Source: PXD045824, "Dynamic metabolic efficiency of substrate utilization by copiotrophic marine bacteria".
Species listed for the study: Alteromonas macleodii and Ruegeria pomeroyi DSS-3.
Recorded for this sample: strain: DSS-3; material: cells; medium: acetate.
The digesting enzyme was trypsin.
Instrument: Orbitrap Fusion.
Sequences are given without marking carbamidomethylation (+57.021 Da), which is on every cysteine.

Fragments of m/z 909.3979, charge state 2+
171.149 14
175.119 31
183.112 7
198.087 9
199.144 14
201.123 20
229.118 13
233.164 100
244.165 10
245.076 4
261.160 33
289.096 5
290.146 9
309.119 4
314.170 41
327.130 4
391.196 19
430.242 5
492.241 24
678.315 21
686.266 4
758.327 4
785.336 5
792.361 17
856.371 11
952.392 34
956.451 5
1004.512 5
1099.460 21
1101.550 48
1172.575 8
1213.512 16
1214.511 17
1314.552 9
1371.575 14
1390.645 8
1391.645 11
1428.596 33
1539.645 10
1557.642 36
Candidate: FIEGGTNFCNWTTDR
Match probability: 0.99
Modifications: only the fixed ones; Formula: C79H112N22O26S; Calculated mass: 1816.7839 Da; Matched intensity: 62%; Bond coverage: 13 of 14; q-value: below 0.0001; From protein: Lipoprotein (HW564_20200, A0A850LNT1); Location: 110-124; Organism: Ruegeria pomeroyi; Precursor neutral mass: 1816.781 Da; Order not fixed by the main ion series: F1-I2
Annotated peaks:
m/z 175.119: y1
m/z 290.146: y2
m/z 391.196: y3
m/z 492.241: y4
m/z 678.315: y5
m/z 792.361: y6
m/z 952.392: y7
m/z 1099.460: y8
m/z 1213.512: y9
m/z 1314.552: y10
m/z 1371.575: y11
m/z 1428.596: y12
m/z 1557.642: y13
m/z 261.160: b2
m/z 233.164: a2
m/z 1214.511: y9 iso1